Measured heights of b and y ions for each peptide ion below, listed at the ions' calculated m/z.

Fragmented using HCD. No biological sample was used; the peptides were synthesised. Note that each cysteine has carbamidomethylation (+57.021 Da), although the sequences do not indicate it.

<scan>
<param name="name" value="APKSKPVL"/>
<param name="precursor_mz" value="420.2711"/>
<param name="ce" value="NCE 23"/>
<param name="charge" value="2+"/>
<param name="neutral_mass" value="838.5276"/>
<masses>384.753 354.724 671.445 336.226 543.350 169.097 328.223 132.102 768.498 708.440 512.319 297.192</masses>
<heights>100 33 31 28 17 12 12 8 7 5 3 3</heights>
<annotation>"y7²⁺" "b7²⁺" "y6" "y6²⁺" "y5" "b2" "y3" "y1" "y7" "b7" "b5" "b3"</annotation>
</scan>